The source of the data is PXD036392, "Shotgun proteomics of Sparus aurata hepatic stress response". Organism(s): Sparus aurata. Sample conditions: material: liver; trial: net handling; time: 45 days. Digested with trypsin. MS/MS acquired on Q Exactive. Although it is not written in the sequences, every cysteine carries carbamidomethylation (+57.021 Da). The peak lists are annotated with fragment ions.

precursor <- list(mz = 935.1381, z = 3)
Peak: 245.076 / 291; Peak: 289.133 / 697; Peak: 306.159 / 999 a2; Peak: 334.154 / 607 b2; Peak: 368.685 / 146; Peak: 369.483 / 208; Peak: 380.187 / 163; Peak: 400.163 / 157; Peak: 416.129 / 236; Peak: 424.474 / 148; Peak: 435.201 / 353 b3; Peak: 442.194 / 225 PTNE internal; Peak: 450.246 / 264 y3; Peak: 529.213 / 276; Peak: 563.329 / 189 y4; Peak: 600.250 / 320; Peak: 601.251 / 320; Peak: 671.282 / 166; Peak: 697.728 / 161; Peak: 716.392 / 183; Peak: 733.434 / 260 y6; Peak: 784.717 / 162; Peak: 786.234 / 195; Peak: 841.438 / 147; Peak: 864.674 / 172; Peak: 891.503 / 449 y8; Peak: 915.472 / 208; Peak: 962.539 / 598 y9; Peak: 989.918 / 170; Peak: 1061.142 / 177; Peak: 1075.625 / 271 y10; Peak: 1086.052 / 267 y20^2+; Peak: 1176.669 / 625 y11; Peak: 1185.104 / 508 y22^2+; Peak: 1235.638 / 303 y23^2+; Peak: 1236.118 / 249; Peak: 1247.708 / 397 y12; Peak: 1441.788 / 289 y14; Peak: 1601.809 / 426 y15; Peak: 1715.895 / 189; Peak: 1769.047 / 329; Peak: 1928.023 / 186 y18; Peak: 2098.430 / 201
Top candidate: WFTPTNEVNLCGHATLASAAVLFQR
Probability correct: 0.99
Elemental formula: C126H191N35O36S
Matched intensity: 56%
Backbone bonds with an ion: 14 of 24
From protein: Phenazine biosynthesis like protein domain containing (PBLD, A0A671YQH4)
Residues whose order the peaks leave open: W1-F2, P4-T5, N6-E7, V8-L10, G12-H13, S18-A19, A20-V21, F23-R25